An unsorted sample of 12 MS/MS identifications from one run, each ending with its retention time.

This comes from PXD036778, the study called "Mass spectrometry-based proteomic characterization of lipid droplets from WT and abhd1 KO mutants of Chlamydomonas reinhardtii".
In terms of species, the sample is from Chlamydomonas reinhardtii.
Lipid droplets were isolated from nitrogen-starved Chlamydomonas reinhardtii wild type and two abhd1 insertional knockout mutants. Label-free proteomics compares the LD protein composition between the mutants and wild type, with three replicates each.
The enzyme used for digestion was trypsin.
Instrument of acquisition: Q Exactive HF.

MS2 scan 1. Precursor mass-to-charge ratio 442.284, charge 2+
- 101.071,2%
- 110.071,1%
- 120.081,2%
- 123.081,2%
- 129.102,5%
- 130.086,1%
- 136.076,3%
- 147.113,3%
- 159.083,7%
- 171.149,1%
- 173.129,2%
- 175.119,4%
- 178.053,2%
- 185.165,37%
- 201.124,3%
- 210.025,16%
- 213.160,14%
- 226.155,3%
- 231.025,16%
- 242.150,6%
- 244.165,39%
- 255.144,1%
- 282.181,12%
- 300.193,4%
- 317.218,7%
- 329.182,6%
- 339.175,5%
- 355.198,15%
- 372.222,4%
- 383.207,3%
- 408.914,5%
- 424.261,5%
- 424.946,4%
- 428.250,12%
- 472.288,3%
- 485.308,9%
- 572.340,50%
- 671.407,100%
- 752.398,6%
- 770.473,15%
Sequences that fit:
* LVVSLQPK (confidence 0.99)
Annotated peaks:
| m/z | ion |
|---|---|
| 101.071 | Imm-Q |
| 129.102 | y1-H2O |
| 130.086 | y1-NH3 |
| 147.113 | y1 |
| 173.129 | int. SL-CO |
| 185.165 | a2 |
| 201.124 | int. SL |
| 213.160 | b2 |
| 226.155 | y2-H2O |
| 242.150 | int. LQ |
| 244.165 | y2 |
| 282.181 | int. VSL-H2O |
| 300.193 | int. VSL |
| 329.182 | int. SLQ |
| 355.198 | y3-NH3 |
| 372.222 | y3 |
| 428.250 | int. VSLQ |
| 485.308 | y4 |
| 572.340 | y5 |
| 671.407 | y6 |
| 770.473 | y7 |
Eluted at 54.8 min

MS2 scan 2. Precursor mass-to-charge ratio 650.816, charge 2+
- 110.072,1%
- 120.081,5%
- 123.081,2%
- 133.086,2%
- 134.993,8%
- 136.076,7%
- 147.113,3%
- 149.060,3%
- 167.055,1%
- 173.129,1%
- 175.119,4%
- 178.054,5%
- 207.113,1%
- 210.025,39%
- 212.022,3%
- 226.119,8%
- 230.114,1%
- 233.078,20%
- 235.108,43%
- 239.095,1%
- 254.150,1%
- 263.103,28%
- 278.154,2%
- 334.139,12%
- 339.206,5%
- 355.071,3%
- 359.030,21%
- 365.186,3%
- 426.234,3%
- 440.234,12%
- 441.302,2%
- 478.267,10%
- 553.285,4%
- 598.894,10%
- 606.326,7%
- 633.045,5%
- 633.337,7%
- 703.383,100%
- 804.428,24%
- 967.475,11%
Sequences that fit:
* DFAYTPQISMK (confidence 0.99)
Annotated peaks:
| m/z | ion |
|---|---|
| 120.081 | Imm-F |
| 136.076 | Imm-Y |
| 147.113 | y1 |
| 226.119 | int. PQ |
| 235.108 | a2 |
| 263.103 | b2 |
| 278.154 | y2 |
| 334.139 | b3 |
| 365.186 | y3 |
| 426.234 | int. PQIS |
| 478.267 | y4 |
| 606.326 | y5 |
| 703.383 | y6 |
| 804.428 | y7 |
Eluted at 89.2 min

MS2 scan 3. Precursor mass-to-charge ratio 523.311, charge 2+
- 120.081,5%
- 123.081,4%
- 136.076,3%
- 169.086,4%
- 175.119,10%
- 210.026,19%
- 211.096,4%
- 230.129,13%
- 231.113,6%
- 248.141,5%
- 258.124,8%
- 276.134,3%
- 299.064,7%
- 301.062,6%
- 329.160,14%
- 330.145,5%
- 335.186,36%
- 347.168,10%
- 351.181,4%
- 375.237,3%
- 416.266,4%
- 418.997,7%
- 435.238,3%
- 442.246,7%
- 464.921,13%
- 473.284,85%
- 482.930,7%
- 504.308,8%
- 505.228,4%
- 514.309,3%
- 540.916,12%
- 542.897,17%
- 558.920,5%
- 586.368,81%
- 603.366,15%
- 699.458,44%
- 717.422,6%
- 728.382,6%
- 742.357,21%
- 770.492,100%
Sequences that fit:
* QFALLGAAVR (confidence 0.99)
Annotated peaks:
| m/z | ion |
|---|---|
| 120.081 | Imm-F |
| 175.119 | y1 |
| 248.141 | a2 |
| 258.124 | b2-H2O |
| 276.134 | b2 |
| 329.160 | b3-H2O |
| 330.145 | b3-NH3 |
| 347.168 | b3 |
| 416.266 | y4 |
| 442.246 | b4-H2O |
| 473.284 | y5 |
| 514.309 | prec-H2O++ |
| 586.368 | y6 |
| 699.458 | y7 |
| 770.492 | y8 |
Eluted at 96.8 min

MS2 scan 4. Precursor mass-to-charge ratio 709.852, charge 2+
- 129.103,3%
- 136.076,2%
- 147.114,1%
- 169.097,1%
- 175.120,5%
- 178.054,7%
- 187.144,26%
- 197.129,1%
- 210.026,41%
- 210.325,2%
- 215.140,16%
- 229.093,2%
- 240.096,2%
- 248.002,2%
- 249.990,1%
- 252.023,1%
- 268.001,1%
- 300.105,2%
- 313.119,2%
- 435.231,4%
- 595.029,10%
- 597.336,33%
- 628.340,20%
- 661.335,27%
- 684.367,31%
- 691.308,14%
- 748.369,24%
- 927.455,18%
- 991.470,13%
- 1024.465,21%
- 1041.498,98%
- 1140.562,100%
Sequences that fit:
* TIVNNESPEIM[Oxidation]R (confidence 0.99)
Annotated peaks:
| m/z | ion |
|---|---|
| 175.120 | y1 |
| 187.144 | a2 |
| 197.129 | b2-H2O |
| 215.140 | b2 |
| 597.336 | y5-CH4SO |
| 661.335 | y5 |
| 684.367 | y6-CH4SO |
| 748.369 | y6 |
| 927.455 | y8-CH4SO |
| 1041.498 | y9-CH4SO |
| 1140.562 | y10-CH4SO |
Eluted at 39.3 min

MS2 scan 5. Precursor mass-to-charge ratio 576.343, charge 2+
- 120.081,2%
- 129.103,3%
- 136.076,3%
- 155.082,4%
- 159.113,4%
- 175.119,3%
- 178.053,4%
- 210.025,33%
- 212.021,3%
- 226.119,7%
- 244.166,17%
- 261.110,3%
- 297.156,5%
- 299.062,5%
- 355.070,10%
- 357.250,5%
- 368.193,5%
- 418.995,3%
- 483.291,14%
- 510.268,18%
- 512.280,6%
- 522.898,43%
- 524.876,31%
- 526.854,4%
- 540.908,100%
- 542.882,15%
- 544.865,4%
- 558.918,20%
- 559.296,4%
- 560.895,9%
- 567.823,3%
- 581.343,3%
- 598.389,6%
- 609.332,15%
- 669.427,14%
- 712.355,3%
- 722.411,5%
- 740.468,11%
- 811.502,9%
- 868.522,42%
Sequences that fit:
* SVPGAAAAAVLPK (confidence 0.99)
Annotated peaks:
| m/z | ion |
|---|---|
| 129.103 | y1-H2O |
| 159.113 | a2 |
| 226.119 | int. PGA |
| 244.166 | y2 |
| 297.156 | int. PGAA |
| 357.250 | y3 |
| 368.193 | int. PGAAA |
| 483.291 | y11++ |
| 567.823 | prec-NH3++ |
| 598.389 | y6 |
| 669.427 | y7 |
| 740.468 | y8 |
| 811.502 | y9 |
| 868.522 | y10 |
Eluted at 69.4 min

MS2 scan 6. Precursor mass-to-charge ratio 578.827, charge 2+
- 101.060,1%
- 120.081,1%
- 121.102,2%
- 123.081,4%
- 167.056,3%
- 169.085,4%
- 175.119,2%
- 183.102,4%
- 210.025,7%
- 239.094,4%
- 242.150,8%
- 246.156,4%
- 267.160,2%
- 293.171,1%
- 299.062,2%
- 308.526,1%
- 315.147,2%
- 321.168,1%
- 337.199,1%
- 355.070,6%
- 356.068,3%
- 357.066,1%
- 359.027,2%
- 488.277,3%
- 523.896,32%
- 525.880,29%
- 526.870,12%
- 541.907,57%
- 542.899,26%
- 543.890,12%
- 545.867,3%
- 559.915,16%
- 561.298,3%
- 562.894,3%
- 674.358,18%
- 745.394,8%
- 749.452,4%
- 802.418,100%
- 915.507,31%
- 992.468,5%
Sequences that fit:
* AGLLGAWIEAR (confidence 0.99)
Annotated peaks:
| m/z | ion |
|---|---|
| 175.119 | y1 |
| 242.150 | b3 |
| 246.156 | y2 |
| 315.147 | int. GAW |
| 488.277 | y4 |
| 674.358 | y5 |
| 745.394 | y6 |
| 802.418 | y7 |
| 915.507 | y8 |
Eluted at 122.0 min

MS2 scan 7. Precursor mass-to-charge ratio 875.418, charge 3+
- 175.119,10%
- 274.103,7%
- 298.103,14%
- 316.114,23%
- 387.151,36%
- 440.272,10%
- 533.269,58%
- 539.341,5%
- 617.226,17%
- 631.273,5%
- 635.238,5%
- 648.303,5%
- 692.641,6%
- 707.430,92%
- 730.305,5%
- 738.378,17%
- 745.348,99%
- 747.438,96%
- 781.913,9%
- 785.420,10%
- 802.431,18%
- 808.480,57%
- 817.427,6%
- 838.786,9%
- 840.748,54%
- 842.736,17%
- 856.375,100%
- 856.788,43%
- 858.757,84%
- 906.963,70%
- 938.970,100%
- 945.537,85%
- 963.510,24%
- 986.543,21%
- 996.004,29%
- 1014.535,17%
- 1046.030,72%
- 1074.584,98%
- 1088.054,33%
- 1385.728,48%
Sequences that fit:
* [Acetyl]-ASDAM[Oxidation]TINEALM[Oxidation]EVEHTPAVHKR (confidence 0.99)
Annotated peaks:
| m/z | ion |
|---|---|
| 175.119 | y1 |
| 274.103 | int. SDA |
| 298.103 | b3-H2O |
| 316.114 | b3 |
| 387.151 | b4 |
| 440.272 | y3 |
| 539.341 | y4 |
| 617.226 | b6-H2O |
| 635.238 | b6 |
| 707.430 | y6 |
| 730.305 | b7-H2O |
| 781.913 | y13++ |
| 808.480 | y7 |
| 817.427 | y14++ |
| 938.970 | y16++ |
| 945.537 | y8 |
| 1046.030 | y18++ |
| 1074.584 | y9 |
| 1385.728 | y12-CH4SO |
Eluted at 114.7 min

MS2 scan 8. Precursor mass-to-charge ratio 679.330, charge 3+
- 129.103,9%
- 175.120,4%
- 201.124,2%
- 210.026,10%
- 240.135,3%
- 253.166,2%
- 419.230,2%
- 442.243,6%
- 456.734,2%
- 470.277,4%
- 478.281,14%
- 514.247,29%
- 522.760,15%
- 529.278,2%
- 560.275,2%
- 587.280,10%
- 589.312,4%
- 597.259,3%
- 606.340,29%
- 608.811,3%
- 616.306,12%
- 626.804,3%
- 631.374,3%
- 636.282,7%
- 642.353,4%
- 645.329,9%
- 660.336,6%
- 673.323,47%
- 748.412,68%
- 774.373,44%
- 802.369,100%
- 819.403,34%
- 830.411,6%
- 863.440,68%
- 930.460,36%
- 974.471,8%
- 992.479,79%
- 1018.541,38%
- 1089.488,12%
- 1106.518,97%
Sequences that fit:
* LRGDSSGEKNEDAAQGFVR (confidence 0.99)
Annotated peaks:
| m/z | ion |
|---|---|
| 175.120 | y1 |
| 253.166 | b2-NH3 |
| 442.243 | b4 |
| 456.734 | b9-H2O++ |
| 478.281 | y4 |
| 514.247 | b10-NH3++ |
| 522.760 | b10++ |
| 529.278 | b5 |
| 587.280 | b11++ |
| 589.312 | y5-NH3 |
| 606.340 | y5 |
| 608.811 | y11-H2O++ |
| 616.306 | b6 |
| 636.282 | b12-NH3++ |
| 645.329 | a7 |
| 660.336 | y6-NH3 |
| 673.323 | b7 |
| 748.412 | y7 |
| 774.373 | a8 |
| 802.369 | b8 |
| 863.440 | y8 |
| 930.460 | b9 |
| 974.471 | y9-H2O |
| 992.479 | y9 |
| 1089.488 | y10-NH3 |
| 1106.518 | y10 |
Eluted at 31.0 min

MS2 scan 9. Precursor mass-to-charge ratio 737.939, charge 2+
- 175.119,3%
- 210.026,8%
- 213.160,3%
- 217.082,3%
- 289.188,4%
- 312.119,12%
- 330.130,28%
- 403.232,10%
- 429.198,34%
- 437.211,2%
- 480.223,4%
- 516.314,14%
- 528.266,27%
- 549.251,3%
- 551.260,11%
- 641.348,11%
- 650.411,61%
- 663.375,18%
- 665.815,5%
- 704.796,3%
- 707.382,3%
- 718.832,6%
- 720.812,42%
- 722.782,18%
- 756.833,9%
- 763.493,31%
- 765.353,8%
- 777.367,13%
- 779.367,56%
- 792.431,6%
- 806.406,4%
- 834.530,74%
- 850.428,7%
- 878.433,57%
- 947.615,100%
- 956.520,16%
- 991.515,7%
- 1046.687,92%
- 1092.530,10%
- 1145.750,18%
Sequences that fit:
* [Acetyl]-ASEVVLALPHKLR (confidence 0.99)
Annotated peaks:
| m/z | ion |
|---|---|
| 175.119 | y1 |
| 213.160 | int. VL |
| 217.082 | int. SE |
| 312.119 | b3-H2O |
| 330.130 | b3 |
| 429.198 | b4 |
| 528.266 | b5 |
| 641.348 | b6 |
| 650.411 | y5 |
| 763.493 | y6 |
| 834.530 | y7 |
| 947.615 | y8 |
| 1046.687 | y9 |
| 1145.750 | y10 |
Eluted at 102.7 min

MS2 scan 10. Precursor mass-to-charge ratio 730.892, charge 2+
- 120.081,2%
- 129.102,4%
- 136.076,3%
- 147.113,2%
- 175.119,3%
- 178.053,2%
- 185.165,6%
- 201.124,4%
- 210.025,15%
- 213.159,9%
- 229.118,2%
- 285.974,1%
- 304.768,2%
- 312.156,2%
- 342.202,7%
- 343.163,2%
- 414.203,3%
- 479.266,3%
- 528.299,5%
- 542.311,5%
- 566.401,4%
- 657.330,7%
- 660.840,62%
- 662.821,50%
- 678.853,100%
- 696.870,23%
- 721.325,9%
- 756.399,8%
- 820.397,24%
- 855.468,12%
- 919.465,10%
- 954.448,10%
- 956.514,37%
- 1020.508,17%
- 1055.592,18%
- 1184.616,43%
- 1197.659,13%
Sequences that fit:
* LVEVTVVDM[Oxidation]NGIR (confidence 0.99)
Annotated peaks:
| m/z | ion |
|---|---|
| 175.119 | y1 |
| 185.165 | a2 |
| 213.159 | b2 |
| 342.202 | b3 |
| 542.311 | b5 |
| 657.330 | y6-CH4SO |
| 721.325 | y6 |
| 756.399 | y7-CH4SO |
| 820.397 | y7 |
| 855.468 | b8 |
| 919.465 | y8 |
| 956.514 | y9-CH4SO |
| 1020.508 | y9 |
Eluted at 77.5 min

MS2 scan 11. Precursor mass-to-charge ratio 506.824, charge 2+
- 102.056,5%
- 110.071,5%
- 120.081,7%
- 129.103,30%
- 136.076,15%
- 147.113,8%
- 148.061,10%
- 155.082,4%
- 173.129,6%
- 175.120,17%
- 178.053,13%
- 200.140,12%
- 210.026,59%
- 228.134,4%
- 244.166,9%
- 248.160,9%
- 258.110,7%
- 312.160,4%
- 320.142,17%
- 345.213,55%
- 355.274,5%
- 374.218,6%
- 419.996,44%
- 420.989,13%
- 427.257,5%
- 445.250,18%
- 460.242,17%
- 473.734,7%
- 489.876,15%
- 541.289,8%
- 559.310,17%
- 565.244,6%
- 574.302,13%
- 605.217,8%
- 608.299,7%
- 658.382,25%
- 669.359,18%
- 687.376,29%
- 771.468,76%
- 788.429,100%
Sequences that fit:
* KLLVVDPTK (confidence 0.99)
Annotated peaks:
| m/z | ion |
|---|---|
| 129.103 | y1-H2O |
| 147.113 | y1 |
| 248.160 | y2 |
| 345.213 | y3 |
| 355.274 | b3 |
| 427.257 | int. LVVD |
| 460.242 | y4 |
| 541.289 | y5-H2O |
| 559.310 | y5 |
| 658.382 | y6 |
| 771.468 | y7 |
Eluted at 42.4 min

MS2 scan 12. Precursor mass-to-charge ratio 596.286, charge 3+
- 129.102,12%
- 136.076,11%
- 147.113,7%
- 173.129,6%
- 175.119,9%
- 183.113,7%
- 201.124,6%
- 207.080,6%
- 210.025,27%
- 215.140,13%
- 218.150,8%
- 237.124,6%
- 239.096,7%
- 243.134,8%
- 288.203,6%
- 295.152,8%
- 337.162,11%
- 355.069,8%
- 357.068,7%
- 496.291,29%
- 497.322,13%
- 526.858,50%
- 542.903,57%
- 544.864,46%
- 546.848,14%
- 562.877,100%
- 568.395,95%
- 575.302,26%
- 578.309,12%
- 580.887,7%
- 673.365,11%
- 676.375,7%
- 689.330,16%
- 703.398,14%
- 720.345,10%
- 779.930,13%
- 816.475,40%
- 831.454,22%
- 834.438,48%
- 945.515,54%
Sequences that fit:
* M[Oxidation]SLDDTYELKDEIAK (confidence 0.99)
Annotated peaks:
| m/z | ion |
|---|---|
| 129.102 | y1-H2O |
| 136.076 | Imm-Y |
| 147.113 | y1 |
| 201.124 | y2-NH3 |
| 207.080 | a2 |
| 218.150 | y2 |
| 575.302 | y5 |
| 703.398 | y6 |
| 720.345 | y12++ |
| 816.475 | y7 |
| 945.515 | y8 |
Eluted at 72.7 min